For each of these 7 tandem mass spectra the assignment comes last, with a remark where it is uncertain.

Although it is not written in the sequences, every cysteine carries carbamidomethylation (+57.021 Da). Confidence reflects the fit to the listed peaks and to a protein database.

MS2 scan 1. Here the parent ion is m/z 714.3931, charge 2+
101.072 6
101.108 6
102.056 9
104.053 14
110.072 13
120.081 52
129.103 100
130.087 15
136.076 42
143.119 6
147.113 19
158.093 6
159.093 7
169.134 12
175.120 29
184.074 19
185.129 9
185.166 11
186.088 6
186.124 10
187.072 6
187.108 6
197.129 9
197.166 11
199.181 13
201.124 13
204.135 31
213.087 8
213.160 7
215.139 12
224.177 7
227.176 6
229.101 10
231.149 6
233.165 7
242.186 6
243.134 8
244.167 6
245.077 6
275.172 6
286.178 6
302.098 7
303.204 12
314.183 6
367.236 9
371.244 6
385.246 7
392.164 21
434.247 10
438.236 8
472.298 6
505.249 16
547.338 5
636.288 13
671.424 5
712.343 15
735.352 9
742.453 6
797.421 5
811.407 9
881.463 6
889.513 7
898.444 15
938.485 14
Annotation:
101.108 → a1
104.053 → imm(M)
120.081 → imm(F)
129.103 → y1-H2O
130.087 → y1-NH3
136.076 → imm(Y)
147.113 → y1
186.124 → y2-H2O
187.108 → y2-NH3
204.135 → y2
224.177 → b2-H2O
242.186 → b2
286.178 → y3-NH3
303.204 → y3
371.244 → b3-H2O
392.164 → int. PMY
434.247 → y4
472.298 → b4-H2O
505.249 → int. PMYL
547.338 → y5
636.288 → int. PMYLM
881.463 → b7
938.485 → y8
First choice: KLFTPMYLMVGK - almost certain, 99%

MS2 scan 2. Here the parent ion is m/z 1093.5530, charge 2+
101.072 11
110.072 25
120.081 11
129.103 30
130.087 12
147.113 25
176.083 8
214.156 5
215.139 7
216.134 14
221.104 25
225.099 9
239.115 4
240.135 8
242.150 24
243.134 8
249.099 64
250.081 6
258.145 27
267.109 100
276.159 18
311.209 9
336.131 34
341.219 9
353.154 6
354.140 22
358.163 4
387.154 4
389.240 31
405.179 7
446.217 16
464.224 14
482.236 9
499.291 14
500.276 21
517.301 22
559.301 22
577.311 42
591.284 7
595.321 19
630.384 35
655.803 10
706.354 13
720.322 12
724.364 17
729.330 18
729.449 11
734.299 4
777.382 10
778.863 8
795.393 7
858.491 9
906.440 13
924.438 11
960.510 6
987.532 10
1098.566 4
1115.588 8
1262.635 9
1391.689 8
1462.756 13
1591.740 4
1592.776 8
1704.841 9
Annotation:
101.072 → imm(Q)
110.072 → imm(H)
120.081 → imm(F)
129.103 → y1-H2O
130.087 → y1-NH3
147.113 → y1
214.156 → int. LQ-CO
215.139 → int. LE-CO
216.134 → int. SK
225.099 → int. HS
239.115 → a2
242.150 → int. LQ
243.134 → int. LE
249.099 → b2-H2O
258.145 → y2-H2O
267.109 → b2
276.159 → y2
336.131 → b3-H2O
341.219 → int. VLQ
354.140 → b3
358.163 → int. EEV
387.154 → int. QEE
389.240 → y3
405.179 → int. EFQ
464.224 → b4-H2O
482.236 → b4
499.291 → y4-H2O
500.276 → y4-NH3
517.301 → y4
577.311 → b5-H2O
591.284 → b10-H2O^2
595.321 → b5
630.384 → y5
655.803 → b11-H2O^2
706.354 → b6-H2O
720.322 → b12-H2O^2
724.364 → b6
729.330 → b12^2
729.449 → y6
777.382 → b7-H2O
778.863 → b13^2
795.393 → b7
858.491 → y7
906.440 → b8-H2O
924.438 → b8
960.510 → y16^2
987.532 → y8
1098.566 → y9-NH3
1115.588 → y9
1391.689 → y11
1462.756 → y12
1704.841 → y14
First choice: EHSKLEAEFQEEVLQLEK - almost certain, 99%

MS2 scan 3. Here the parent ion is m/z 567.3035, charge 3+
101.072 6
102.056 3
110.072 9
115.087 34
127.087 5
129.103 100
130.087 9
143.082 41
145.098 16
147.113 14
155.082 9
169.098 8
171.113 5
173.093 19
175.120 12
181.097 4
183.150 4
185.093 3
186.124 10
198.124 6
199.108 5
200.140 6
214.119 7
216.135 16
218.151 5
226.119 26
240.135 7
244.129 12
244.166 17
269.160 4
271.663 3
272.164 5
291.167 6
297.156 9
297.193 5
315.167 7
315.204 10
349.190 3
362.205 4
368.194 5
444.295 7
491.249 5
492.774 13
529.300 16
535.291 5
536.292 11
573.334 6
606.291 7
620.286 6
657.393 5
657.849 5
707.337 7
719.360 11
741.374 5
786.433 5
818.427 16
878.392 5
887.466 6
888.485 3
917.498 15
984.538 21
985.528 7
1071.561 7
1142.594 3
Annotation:
102.056 → imm(E)
115.087 → a2
129.103 → y1-H2O
130.087 → y1-NH3
143.082 → b2
147.113 → y1
186.124 → a3
214.119 → b3
226.119 → int. AAT-H2O
244.129 → int. AAT
244.166 → y2
297.156 → b4-H2O
315.167 → b4
368.194 → b5-H2O
492.774 → y9^2
529.300 → y5
536.292 → y10^2
657.393 → y6
657.849 → y13^2
786.433 → y7
984.538 → y9
1071.561 → y10
1142.594 → y11
First choice: AAATAATASPTEKPSTPK - almost certain, 99%

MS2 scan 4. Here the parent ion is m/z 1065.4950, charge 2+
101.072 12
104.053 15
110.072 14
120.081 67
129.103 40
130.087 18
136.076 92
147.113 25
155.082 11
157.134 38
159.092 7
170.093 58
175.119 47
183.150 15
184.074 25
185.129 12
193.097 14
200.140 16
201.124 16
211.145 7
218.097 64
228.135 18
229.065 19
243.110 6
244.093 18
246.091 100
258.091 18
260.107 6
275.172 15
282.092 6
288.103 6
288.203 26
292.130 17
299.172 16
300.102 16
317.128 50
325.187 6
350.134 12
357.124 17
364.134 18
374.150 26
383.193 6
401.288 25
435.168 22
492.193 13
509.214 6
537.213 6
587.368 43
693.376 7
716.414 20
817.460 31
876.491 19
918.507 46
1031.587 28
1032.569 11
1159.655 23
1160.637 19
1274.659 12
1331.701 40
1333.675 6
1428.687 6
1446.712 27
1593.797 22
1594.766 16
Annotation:
101.072 → imm(Q)
104.053 → imm(M)
120.081 → imm(F)
136.076 → imm(Y)
159.092 → imm(W)
175.119 → y1
218.097 → a2
229.065 → b2-NH3
244.093 → int. DQ
246.091 → b2
260.107 → int. MAG
288.203 → y2
292.130 → int. AGY
300.102 → b3-NH3
317.128 → b3
357.124 → b4-NH3
374.150 → b4
401.288 → y3
537.213 → b5
587.368 → y4
716.414 → y5
817.460 → y6
918.507 → y7
1031.587 → y8
1159.655 → y9
1331.701 → y11
1446.712 → y12
1593.797 → y13
First choice: NMAGYFDGDQLTTEWLLR - highly likely, 90%

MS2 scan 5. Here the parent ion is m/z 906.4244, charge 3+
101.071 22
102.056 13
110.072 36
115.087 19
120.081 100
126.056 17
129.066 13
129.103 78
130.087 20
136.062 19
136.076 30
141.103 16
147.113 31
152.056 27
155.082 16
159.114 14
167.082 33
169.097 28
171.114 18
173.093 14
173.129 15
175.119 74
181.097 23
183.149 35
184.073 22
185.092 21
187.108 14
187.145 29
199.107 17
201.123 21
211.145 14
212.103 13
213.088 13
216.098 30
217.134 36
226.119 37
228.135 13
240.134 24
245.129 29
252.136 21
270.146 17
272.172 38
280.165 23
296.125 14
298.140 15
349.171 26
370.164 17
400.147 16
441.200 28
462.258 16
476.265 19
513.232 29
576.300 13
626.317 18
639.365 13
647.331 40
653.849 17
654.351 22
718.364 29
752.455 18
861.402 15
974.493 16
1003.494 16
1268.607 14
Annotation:
102.056 → imm(E)
120.081 → imm(F)
129.103 → y1-H2O
130.087 → y1-NH3
147.113 → y1
216.098 → b2
349.171 → y3
400.147 → b4-H3PO4
462.258 → y4
513.232 → b5-H3PO4
576.300 → y5
626.317 → b6-H3PO4
1268.607 → y11
First choice: TNDS(+79.97)LIAPSIATNATDFSELNLSDK - about even, 55%; else TNDSLIAPS(+79.97)IATNATDFSELNLSDK - less likely, 15%; else TNDSLIAPSIAT(+79.97)NATDFSELNLSDK - less likely, 5%; else TNDSLIAPSIATNATDFS(+79.97)ELNLSDK - less likely, 5%; else something unlisted - less likely, 20%

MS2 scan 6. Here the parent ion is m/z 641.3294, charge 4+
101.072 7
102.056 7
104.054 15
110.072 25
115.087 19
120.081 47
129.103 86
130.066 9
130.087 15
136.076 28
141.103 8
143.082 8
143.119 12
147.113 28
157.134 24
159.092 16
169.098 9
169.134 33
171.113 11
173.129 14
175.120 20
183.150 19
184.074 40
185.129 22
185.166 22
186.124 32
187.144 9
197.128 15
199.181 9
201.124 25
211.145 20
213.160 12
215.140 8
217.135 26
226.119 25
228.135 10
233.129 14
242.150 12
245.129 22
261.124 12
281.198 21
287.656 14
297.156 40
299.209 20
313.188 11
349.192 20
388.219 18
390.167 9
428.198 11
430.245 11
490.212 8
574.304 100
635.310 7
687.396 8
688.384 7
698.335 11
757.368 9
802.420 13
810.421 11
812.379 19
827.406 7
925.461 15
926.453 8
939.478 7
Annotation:
101.072 → imm(Q)
102.056 → imm(E)
104.054 → imm(M)
129.103 → y1-H2O
130.087 → y1-NH3
136.076 → imm(Y)
141.103 → b3-H2O^2
147.113 → y1
169.098 → b2-NH3
186.124 → b2
261.124 → y2-NH3
281.198 → b3-H2O
287.656 → y5^2
297.156 → int. PQA
299.209 → b3
349.192 → y3
390.167 → int. PYE
428.198 → int. PQAM
574.304 → y5
687.396 → y6
802.420 → y7
First choice: GKLPYEADLDKLMSGAADIPQAMK - highly likely, 90%

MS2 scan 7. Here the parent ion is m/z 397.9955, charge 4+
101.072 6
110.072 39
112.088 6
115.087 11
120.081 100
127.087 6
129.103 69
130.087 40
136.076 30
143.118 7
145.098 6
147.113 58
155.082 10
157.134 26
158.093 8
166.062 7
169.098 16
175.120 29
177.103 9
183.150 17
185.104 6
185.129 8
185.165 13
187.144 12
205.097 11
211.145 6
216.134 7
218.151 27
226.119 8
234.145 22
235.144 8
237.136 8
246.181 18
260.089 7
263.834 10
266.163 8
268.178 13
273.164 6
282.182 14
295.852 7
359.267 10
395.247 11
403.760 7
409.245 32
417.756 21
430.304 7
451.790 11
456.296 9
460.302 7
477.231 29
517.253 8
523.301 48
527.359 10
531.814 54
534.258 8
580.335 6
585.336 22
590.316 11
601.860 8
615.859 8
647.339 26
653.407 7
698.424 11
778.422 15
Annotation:
101.072 → imm(Q)
112.088 → imm(R-NH3)
129.103 → y1-H2O
130.087 → y1-NH3
147.113 → y1
246.181 → y2
268.178 → b2-NH3
282.182 → int. PAL
359.267 → y3
409.245 → b7-NH3^2
417.756 → b7^2
430.304 → y4
523.301 → b9-NH3^2
527.359 → y5
531.814 → b9^2
580.335 → b10^2
615.859 → b11^2
First choice: KRPARPQIDPALVK - highly likely, 90%

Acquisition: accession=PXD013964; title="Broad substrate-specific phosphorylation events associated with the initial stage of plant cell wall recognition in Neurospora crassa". Sample: Neurospora crassa. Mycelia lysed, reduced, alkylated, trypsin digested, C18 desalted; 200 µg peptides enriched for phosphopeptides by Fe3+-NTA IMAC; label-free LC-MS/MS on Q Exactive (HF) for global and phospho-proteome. Proteins were cut into peptides with trypsin.